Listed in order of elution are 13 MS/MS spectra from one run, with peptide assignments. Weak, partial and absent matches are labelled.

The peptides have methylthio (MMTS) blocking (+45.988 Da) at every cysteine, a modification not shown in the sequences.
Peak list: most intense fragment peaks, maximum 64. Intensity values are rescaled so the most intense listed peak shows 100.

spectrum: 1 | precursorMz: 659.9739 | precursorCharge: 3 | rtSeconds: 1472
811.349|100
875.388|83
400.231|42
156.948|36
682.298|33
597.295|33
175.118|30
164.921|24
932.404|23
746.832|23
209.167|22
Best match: INKEEHRDQDDTYGTR selected as M+1 (0.90)
Theoretical neutral mass: 1975.8984 Da | Source protein: tRNA (guanine(26)-N(2))-dimethyltransferase, mitochondrial (TRM1, P15565)
Annotated peaks: y1+ (175.12), y5+ (597.30), y11++ (682.30), y13++ (811.35), y14++ (875.39), y15++ (932.40)

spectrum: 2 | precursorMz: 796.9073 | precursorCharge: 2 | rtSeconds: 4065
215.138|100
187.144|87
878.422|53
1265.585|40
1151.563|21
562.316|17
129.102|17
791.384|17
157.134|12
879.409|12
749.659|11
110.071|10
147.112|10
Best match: TLINSSVSNN(deam)NSTIK (0.70) / TLINSSVSN(deam)NNSTIK (0.20)
The peaks do not settle the modification site.
Source protein: AP-2 complex subunit alpha (APL3, P38065)
Annotated peaks (best match): y1+ (147.11), y5+ (562.32), y7+ (791.38), y8+ (878.42), y11+ (1151.56), y12+ (1265.59), b2+ (215.14), y1-H2O+ (129.10), a2+ (187.14)

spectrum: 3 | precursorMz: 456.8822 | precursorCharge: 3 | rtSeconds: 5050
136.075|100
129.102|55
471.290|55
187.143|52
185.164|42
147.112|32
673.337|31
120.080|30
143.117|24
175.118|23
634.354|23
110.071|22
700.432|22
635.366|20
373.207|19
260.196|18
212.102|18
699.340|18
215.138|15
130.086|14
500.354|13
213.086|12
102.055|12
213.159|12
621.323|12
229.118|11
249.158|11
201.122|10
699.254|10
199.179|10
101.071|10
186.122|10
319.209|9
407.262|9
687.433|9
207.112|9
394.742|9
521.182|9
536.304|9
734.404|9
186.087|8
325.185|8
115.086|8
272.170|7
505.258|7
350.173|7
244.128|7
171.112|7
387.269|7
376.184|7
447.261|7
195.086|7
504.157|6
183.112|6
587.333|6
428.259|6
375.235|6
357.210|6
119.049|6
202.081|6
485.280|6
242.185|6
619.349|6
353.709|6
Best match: CKENPDVEFLK selected as M+1 (0.90)
Theoretical neutral mass: 1366.6261 Da | Source protein: Nuclear migration protein NUM1 (NUM1, Q00402)
Annotated peaks: y1+ (147.11), y2+ (260.20), y3+ (407.26), y4+ (536.30), y5+ (635.37), b4+ (521.18), y1-H2O+ (129.10), y1-NH3+ (130.09), y2-H2O+ (242.19), b4-NH3+ (504.16), imm(E) (102.06), imm(F) (120.08)

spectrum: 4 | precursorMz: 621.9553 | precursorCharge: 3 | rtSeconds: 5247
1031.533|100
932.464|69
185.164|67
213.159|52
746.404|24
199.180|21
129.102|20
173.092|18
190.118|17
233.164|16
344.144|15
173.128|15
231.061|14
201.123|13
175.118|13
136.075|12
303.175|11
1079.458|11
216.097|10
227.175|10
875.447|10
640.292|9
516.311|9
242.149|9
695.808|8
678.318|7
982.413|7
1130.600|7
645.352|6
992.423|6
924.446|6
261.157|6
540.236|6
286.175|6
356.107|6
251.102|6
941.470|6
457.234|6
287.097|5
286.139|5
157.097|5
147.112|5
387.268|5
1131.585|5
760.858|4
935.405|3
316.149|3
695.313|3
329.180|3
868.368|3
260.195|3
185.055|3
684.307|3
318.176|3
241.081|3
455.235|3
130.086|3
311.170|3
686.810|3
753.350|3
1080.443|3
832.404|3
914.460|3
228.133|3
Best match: N(deam)DILQSLSGGGHDNHGNK (0.98)
Theoretical neutral mass: 1862.8507 Da | Source protein: Cell division control protein 53 (CDC53, Q12018)
Annotated peaks: y1+ (147.11), y2+ (261.16), y3+ (318.18), y4+ (455.24), y6+ (684.31), y9+ (935.41), y10+ (992.42), y11+ (1079.46), y11++ (540.24), y13++ (640.29), y15++ (760.86), b2+ (231.06), b3+ (344.14), b4+ (457.23), y1-H2O+ (129.10), y1-NH3+ (130.09), y14-H2O++ (695.31), y14-NH3++ (695.81), a3+ (316.15)

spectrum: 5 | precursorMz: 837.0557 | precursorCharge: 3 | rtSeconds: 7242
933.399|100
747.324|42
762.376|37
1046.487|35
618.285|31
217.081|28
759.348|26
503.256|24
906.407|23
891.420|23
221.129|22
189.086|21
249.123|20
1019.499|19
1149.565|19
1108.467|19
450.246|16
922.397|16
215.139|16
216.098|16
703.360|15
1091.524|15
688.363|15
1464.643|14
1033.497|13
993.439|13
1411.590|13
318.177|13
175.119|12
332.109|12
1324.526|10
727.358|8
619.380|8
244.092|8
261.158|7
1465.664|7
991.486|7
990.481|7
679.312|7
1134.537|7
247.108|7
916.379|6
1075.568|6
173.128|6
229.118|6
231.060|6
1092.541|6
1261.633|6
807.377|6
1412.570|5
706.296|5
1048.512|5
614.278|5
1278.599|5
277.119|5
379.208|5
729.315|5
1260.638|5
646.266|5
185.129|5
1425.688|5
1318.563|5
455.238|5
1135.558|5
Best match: LQENEIISAVSSEDADQNDAGFR selected as M+1 (0.99)
Theoretical neutral mass: 2507.1412 Da | Source protein: Steryl acetyl hydrolase 1 (SAY1, P53324)
Annotated peaks: y1+ (175.12), y3+ (379.21), y4+ (450.25), y6+ (679.31), y7+ (807.38), y8+ (922.40), y9+ (993.44), y10+ (1108.47), y12+ (1324.53), y13+ (1411.59), y13++ (706.30), b5+ (614.28), b6+ (727.36), y14-NH3++ (747.32)

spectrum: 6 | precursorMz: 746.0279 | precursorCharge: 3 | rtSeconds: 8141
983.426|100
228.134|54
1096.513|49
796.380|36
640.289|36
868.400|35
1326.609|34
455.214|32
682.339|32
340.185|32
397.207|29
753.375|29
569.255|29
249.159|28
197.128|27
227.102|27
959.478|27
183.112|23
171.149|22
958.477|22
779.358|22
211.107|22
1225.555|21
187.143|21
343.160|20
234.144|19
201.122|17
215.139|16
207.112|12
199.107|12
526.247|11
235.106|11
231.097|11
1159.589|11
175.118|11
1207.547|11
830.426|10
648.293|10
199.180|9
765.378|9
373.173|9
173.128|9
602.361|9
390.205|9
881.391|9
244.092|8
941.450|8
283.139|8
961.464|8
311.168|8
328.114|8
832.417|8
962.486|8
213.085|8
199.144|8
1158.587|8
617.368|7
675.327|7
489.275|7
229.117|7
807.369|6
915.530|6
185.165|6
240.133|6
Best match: INPELDNLTEIDDLNEYSK selected as M+1 (0.98)
Theoretical neutral mass: 2234.0590 Da | Source protein: Protein MON2 (MON2, P48563)
Annotated peaks: y2+ (234.14), y3+ (397.21), y3++ (199.11), y4+ (526.25), y5+ (640.29), y6+ (753.38), y7+ (868.40), y8+ (983.43), y9+ (1096.51), y10+ (1225.56), y11+ (1326.61), b2+ (228.13), b6+ (682.34), b7+ (796.38), y10-H2O+ (1207.55), b2-NH3+ (211.11), b7-NH3+ (779.36), int. LT-CO (187.14), int. LT-H2O (197.13), int. LD-CO (201.12), int. TE-H2O (213.09), int. LT (215.14), int. PE (227.10), int. LD (229.12), int. TE (231.10), int. NE (244.09), int. PEL (340.19), int. LDN (343.16), int. PELD (455.21), int. PELDN (569.26)

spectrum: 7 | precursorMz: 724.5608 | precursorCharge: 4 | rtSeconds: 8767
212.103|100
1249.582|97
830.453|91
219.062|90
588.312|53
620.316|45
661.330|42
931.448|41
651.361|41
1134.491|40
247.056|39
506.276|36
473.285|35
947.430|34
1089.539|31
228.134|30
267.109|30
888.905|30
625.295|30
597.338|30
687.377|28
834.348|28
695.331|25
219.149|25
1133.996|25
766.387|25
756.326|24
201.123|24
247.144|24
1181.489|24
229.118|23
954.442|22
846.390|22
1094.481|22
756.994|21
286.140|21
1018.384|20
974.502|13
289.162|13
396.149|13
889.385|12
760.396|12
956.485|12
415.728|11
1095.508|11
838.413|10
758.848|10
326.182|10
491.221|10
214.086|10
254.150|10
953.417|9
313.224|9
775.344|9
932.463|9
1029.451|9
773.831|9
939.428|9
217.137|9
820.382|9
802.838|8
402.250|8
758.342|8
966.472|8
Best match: GLPCPNPNCMFLHEPGEEADSFNKR selected as M+1 (0.85)
Theoretical neutral mass: 2893.2114 Da | Source protein: General negative regulator of transcription subunit 4 (MOT2, P34909)
Annotated peaks: y5+ (651.36), y5++ (326.18), y6+ (766.39), y8+ (966.47), y9+ (1095.51), y11+ (1249.58), y11++ (625.30), y13++ (758.34), y19++ (1134.00), y19+++ (756.33), y7-NH3+ (820.38), y13++ M+1 (758.85), y19++ M+1 (1134.49)

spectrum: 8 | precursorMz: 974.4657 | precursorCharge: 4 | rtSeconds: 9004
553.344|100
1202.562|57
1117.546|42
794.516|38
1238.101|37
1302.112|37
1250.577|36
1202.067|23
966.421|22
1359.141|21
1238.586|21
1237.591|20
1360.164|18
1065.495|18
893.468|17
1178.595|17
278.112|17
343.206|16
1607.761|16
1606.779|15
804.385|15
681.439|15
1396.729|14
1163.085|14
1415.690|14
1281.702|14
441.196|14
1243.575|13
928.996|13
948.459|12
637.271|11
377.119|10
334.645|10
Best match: MVYNEESIVLLEASN(deam)DDDAFLEDKDEDIKPIAPR (0.35) / MVYNEESIVLLEASNDDDAFLEDKDEDIKPIAPR selected as M+1 (0.15)
Deamidation and a 13C precursor both add about 1 Da.
Annotated peaks (best match): y3+ (343.21), y5+ (553.34), y6+ (681.44), y7+ (794.52), y11+ (1281.70), y12+ (1396.73), y15++ (893.47), y16++ (929.00), y21++ (1202.56), y22++ (1238.10), y24++ (1359.14), y25++ (1415.69), b5+ (637.27), b8+ (966.42), b9+ (1065.50), b10+ (1178.60), int. YN (278.11)

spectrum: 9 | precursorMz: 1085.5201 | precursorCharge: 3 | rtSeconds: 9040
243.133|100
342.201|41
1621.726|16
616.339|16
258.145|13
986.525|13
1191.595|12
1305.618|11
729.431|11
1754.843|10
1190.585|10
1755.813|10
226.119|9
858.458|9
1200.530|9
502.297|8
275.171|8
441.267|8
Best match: LEVVNMQNTIDKFVSDNDGM(ox)QELNNIQK selected as M+2 (0.40) / LEVVNMQN(deam)TIDKFVSDNDGM(ox)QELNNIQK selected as M+1 (0.20) / LEVVN(deam)MQNTIDKFVSDNDGM(ox)QELNNIQK selected as M+1 (0.20) / LEVVNMQ(deam)NTIDKFVSDNDGM(ox)QELNNIQK selected as M+1 (0.05)
Deamidation and a 13C precursor both add about 1 Da.
Source protein: Peroxisomal membrane protein PEX14 (PEX14, P53112)
Annotated peaks (best match): y2+ (275.17), y4+ (502.30), y5+ (616.34), y6+ (729.43), y7+ (858.46), y8+ (986.53), y10+ (1190.59), y11+ (1305.62), y14+ (1621.73), b2+ (243.13), b3+ (342.20), b4+ (441.27), y2-NH3+ (258.15), y10+ M+1 (1191.60)

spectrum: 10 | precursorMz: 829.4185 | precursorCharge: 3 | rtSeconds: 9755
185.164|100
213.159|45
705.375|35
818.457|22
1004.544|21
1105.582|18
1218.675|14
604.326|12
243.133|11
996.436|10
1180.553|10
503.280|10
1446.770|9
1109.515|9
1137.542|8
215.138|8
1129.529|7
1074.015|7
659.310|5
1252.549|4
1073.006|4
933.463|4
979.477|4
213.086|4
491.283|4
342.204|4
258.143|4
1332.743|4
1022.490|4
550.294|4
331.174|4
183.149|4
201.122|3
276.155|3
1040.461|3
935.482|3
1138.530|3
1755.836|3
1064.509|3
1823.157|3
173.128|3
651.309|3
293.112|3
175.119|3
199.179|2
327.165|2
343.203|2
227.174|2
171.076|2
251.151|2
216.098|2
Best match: VIETSSNN(deam)GHDLLTWITTNLEK (0.85) / VIETSSN(deam)NGHDLLTWITTNLEK (0.15)
The peaks do not settle the modification site.
Theoretical neutral mass: 2485.2336 Da | Source protein: AP-1 accessory protein LAA1 (LAA1, P39526)
Annotated peaks (best match): y2+ (276.16), y4+ (503.28), y5+ (604.33), y6+ (705.38), y7+ (818.46), y8+ (1004.54), y9+ (1105.58), y10+ (1218.68), y12+ (1446.77), y18++ (1022.49), y19++ (1073.01), y20++ (1137.54), b2+ (213.16), b3+ (342.20), b10+ (1040.46), y2-H2O+ (258.14), y19-NH3++ (1064.51), a2+ (185.16), int. LL-CO (199.18), int. LT (215.14), int. TN (216.10), int. LL (227.17), int. IE (243.13)

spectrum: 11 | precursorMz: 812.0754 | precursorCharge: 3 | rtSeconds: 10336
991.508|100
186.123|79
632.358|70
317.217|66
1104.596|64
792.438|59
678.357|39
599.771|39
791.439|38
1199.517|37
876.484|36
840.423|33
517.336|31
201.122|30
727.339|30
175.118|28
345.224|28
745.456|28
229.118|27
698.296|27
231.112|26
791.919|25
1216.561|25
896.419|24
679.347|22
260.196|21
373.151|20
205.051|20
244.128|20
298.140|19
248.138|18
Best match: QFDKPQLEDDLLDMIDSLGKL selected as M+1 (0.50) / QFDKPQ(deam)LEDDLLDMIDSLGKL (0.30) / Q(deam)FDKPQLEDDLLDMIDSLGKL (0.10)
Deamidation and a 13C precursor both add about 1 Da.
Source protein: Family of serine hydrolases 3 (FSH3, Q99369)
Annotated peaks (best match): y2+ (260.20), y3+ (317.22), y5+ (517.34), y6+ (632.36), y7+ (745.46), y8+ (876.48), y9+ (991.51), y10+ (1104.60), b10+ (1216.56), b3-H2O+ (373.15), b6-NH3+ (727.34), b7-NH3+ (840.42), b10-NH3+ (1199.52), b10-H2O++ (599.77), a2+ (248.14), int. GK (186.12), int. SL (201.12), int. DL (229.12), int. DK (244.13), int. PQLEDD (698.30)

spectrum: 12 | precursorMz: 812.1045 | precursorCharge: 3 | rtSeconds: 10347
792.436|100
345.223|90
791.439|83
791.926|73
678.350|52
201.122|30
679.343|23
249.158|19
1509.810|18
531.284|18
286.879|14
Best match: IYEFSVLPPEIQNLLFAN(deam)GIR (0.90)
Theoretical neutral mass: 2433.2944 Da | Source protein: Activator of C kinase protein 1 (ACK1, Q07622)
Annotated peaks: y3+ (345.22), y5+ (531.28), y6+ (678.35), y7+ (791.44), y14++ (791.93), a2+ (249.16)

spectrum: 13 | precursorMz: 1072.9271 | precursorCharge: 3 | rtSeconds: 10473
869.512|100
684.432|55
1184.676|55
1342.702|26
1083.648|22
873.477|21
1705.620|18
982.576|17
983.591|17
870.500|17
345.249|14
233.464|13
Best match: KPVSFSNILLGACLNLSEVTTLGQPLEVVK selected as M+1 (0.55)
Annotated peaks: y3+ (345.25), y6+ (684.43), y8+ (869.51), y9+ (982.58), y10+ (1083.65), y11+ (1184.68), b8+ (873.48)

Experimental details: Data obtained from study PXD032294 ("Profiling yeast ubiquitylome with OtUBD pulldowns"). The sample was obtained from Saccharomyces cerevisiae. Enzyme: trypsin. Acquisition was done on Q Exactive.